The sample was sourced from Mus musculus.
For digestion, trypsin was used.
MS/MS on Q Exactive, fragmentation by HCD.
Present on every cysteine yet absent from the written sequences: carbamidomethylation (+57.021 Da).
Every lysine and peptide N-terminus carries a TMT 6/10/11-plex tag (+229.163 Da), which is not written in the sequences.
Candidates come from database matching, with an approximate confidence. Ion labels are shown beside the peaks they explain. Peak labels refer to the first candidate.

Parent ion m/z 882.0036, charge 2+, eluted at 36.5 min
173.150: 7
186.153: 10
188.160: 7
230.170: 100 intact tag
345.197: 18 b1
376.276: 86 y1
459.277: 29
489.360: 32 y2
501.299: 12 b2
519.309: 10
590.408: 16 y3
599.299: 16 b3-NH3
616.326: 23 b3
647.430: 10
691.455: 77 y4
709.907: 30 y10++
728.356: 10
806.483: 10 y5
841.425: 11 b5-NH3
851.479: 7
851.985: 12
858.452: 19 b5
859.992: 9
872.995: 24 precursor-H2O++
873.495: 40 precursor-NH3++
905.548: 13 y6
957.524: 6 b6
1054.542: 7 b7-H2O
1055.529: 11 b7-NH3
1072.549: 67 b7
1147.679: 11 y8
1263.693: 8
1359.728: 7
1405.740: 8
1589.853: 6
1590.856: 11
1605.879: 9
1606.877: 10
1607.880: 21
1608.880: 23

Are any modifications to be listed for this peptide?
No modification to report.

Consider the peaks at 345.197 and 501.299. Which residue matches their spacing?
A difference of 156.102 is observed; it matches arginine (R), residue mass 156.101.

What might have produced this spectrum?
  DRDLEVDTTLK, 99%

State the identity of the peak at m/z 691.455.
That peak, m/z 691.455, is y4: the last 4 residues (TTLK), charge 1+.